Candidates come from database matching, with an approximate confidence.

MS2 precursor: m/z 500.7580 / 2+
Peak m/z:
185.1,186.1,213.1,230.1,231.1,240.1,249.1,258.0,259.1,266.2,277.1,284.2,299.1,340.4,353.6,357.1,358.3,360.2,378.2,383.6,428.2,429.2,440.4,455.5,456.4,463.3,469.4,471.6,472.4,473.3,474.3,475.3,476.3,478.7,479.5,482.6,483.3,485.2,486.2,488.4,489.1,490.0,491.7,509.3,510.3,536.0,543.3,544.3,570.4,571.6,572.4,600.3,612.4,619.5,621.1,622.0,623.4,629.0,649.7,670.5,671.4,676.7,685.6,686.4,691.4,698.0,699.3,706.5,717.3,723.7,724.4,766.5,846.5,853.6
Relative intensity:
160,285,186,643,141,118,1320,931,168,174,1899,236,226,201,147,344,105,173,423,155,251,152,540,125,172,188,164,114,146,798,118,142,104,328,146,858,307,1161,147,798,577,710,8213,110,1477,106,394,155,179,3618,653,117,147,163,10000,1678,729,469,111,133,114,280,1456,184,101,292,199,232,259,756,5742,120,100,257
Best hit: FETLPEEK(+8) [0.99]
Modified residues: a heavy SILAC label on K8
Formula: C39[13C]6H69N7[15N]2O16
Precursor error: +1.0 ppm
Share of listed intensity explained: 40%
Cleavages seen: 5 of 7
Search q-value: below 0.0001
Observed mass: 999.501 Da
Fragment ions:
m/z 249.1: a2
m/z 277.1: b2
m/z 284.2: y2
m/z 378.2: b3
m/z 473.3: b4-H2O
m/z 474.3: b4-H2O 13C
m/z 491.7: precursor-H2O++
m/z 510.3: y4
m/z 623.4: y5
m/z 706.5: y6-H2O
m/z 717.3: b6
m/z 724.4: y6
m/z 853.6: y7

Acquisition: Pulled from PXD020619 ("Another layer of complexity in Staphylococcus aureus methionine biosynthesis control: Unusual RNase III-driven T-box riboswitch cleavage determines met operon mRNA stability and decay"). The sample analysed here came from Staphylococcus aureus subsp. aureus str. Newman. The digestion used trypsin. Fragmentation = CID. Fragment masses are of low resolution, good to about 0.5 m/z.